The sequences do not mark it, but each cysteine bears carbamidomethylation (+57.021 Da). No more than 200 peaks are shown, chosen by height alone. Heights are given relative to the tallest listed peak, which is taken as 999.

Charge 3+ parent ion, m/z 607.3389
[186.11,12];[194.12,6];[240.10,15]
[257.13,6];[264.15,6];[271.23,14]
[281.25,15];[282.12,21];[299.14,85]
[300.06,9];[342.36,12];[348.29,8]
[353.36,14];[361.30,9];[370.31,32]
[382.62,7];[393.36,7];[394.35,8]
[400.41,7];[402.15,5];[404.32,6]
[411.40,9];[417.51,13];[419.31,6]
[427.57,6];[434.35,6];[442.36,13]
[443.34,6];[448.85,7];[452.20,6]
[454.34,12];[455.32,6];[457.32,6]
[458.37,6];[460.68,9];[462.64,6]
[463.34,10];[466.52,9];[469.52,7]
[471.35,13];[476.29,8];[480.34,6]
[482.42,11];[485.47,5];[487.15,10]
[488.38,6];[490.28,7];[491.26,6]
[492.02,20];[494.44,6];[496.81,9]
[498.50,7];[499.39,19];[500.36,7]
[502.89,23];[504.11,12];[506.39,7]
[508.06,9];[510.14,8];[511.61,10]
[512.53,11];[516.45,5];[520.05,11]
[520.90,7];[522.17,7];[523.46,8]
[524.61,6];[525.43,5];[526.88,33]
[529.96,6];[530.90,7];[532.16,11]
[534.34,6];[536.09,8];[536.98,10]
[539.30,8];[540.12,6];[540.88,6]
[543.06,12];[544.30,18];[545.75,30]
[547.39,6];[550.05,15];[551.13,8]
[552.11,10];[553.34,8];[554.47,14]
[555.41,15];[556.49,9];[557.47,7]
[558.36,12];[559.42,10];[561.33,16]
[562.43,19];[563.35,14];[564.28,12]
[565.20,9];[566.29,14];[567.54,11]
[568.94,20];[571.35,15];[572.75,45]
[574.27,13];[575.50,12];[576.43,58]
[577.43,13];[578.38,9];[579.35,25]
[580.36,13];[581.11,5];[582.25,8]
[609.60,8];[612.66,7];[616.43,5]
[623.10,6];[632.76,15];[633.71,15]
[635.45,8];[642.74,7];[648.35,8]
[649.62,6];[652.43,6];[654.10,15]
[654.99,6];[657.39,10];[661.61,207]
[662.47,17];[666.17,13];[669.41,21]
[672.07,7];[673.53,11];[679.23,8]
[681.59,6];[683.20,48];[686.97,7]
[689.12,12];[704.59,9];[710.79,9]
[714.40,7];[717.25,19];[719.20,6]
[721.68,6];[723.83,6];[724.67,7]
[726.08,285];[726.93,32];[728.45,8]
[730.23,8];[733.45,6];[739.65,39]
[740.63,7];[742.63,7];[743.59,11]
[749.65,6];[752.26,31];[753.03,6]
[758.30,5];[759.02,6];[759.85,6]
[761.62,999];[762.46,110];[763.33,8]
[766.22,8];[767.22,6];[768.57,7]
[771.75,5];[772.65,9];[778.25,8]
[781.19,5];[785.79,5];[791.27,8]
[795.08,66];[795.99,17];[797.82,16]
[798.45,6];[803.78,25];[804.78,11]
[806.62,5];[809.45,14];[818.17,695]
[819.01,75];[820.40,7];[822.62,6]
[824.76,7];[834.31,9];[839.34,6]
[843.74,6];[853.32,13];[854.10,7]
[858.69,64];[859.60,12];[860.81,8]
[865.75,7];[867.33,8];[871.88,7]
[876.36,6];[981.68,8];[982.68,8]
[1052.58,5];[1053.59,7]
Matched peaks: 739.65 (y7), 526.88 (y12++), 576.43 (y13++), 661.61 (y15++), 726.08 (y16++), 761.62 (y17++), 818.17 (y18++), 545.75 (y18+++), 299.14 (b3), 370.31 (b4), 669.41 (b7), 282.12 (b3-NH3), 740.63 (y7 isotope)
Shortlist:
1) NALAEGIVAGGGAALLHASK (confidence 99%)
Modifications: none; Formula: C79H134N24O25; Calculated monoisotopic mass: 1818.9952 Da; Intensity explained: 54%; Cleavages seen: 7 of 19; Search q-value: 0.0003; Protein: Chaperonin HSP60, mitochondrial (TCDM_02151, V5BX62); Position in protein: 407-426; Observed mass: 1818.995 Da

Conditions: Sample source (organism): Trypanosoma cruzi Dm28c. Experimental condition: strain: Dm28c; treatment: pull-down bait TcSub2. Protease used: trypsin. These spectra were measured on LTQ Orbitrap XL ETD. Fragments were measured at unit resolution, so match them within 0.5 m/z.